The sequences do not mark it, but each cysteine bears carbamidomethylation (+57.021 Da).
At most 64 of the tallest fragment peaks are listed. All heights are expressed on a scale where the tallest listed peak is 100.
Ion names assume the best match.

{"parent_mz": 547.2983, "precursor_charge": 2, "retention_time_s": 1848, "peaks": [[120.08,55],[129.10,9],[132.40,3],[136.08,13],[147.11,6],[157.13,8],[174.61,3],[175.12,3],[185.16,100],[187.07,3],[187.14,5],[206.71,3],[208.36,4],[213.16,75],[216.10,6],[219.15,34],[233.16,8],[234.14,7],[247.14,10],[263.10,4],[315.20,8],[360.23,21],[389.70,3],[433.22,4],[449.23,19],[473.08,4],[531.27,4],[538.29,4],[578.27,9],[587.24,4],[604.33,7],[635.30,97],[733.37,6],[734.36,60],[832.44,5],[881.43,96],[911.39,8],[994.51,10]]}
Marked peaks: y1+ +K = 147.11 | y2+ +S = 234.14 | y4+ +SQ = 449.23 | y5+ +E = 578.27 | y6+ +G = 635.30 | y7+ +V = 734.36 | y8+ +F = 881.43 | y9+ +L = 994.51 | b2+ +VL = 213.16 | b3+ +F = 360.23 | y1-H2O+ = 129.10 | a2+ = 185.16 | parent-H2O++ = 538.29 | int GE = 187.07 | int SQ = 216.10 | int FV-CO = 219.15 | int FV = 247.14 | imm(F) = 120.08
Candidate peptides:
- VLFVGESQSK: confident, 99%
PTMs: none | Backbone bonds with an ion: 8 of 9 | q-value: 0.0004 | Neutral mass: 1092.582 Da | Residues whose order the peaks leave open: S7-Q8

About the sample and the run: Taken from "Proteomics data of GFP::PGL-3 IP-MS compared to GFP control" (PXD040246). organism=Caenorhabditis elegans. Conditions of this sample: material: embryos; treatment: heat stress (26 °C); extract: GFP-Trap immunoprecipitation. Digested with trypsin. The instrument was Orbitrap Exploris 480, and the fragmentation method was HCD.